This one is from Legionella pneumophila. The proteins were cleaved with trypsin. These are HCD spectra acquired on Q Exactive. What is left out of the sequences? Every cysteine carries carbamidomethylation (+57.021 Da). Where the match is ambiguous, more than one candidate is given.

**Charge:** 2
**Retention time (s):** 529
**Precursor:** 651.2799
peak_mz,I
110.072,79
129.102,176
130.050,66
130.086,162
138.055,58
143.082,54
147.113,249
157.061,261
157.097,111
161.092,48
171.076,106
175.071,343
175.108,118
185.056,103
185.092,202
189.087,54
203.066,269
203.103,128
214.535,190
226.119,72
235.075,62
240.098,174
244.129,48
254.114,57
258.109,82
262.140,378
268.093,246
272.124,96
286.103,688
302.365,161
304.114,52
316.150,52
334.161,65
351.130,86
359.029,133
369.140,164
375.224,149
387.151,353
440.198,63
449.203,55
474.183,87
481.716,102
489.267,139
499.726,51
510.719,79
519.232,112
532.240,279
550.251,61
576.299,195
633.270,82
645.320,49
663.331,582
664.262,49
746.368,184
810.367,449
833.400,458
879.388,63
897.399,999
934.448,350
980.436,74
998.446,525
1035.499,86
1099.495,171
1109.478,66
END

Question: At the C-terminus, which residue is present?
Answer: K (lysine).

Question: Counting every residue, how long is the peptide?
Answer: The peptide is 12 residues long.

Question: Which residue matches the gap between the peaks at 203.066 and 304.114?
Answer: With a residue mass of 101.048, threonine (T) matches the gap of 101.048.

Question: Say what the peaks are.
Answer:
| m/z | ion |
|---|---|
| 897.399 | y8 |
| 286.103 | b3-H2O |
| 663.331 | y6 |
| 998.446 | y9 |
| 833.400 | y8-CH4SO |
| 810.367 | y7 |
| 262.140 | y2 |
| 387.151 | b4-H2O |
| 934.448 | y9-CH4SO |
| 175.071 | a2 |
| 203.066 | b2 |
| 147.113 | y1 |
| 185.092 | TT-H2O internal |
| 576.299 | y5 |
| 746.368 | y7-CH4SO |
| 129.102 | y1-H2O |
| 1099.495 | y10 |
| 130.086 | y1-NH3 |
| 375.224 | y3 |
| 489.267 | y4 |
| 203.103 | TT internal |
| 175.108 | TT-CO internal |
| 171.076 | ST-H2O internal |
| 185.056 | b2-H2O |
| 474.183 | b5-H2O |
| 1035.499 | y10-CH4SO |
| 980.436 | y9-H2O |
| 879.388 | y8-H2O |
| 440.198 | y8-H2O 2+ |
| 235.075 | SM(ox) internal |
| 550.251 | y10 2+ |
| 449.203 | y8 2+ |
| 189.087 | ST internal |
| 304.114 | b3 |
| 499.726 | y9 2+ |
| 645.320 | y6-H2O |
| 161.092 | ST-CO internal |
| 244.129 | y2-H2O |

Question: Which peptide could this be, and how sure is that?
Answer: DSTTSM(ox)SSNLDK
How sure: very strong

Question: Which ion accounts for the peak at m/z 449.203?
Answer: m/z 449.203 is y8 2+: the last 8 residues (SMSSNLDK), charge 2+.

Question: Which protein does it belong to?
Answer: DUF945 domain-containing protein (JBK99_07375, A0A4V4P5E0), residues 188 to 199 (shared; other genes: 5).

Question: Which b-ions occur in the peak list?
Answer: b2 and b3.

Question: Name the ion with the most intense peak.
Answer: At m/z 897.399: y8, corresponding to the last 8 residues (SMSSNLDK), charge 1+.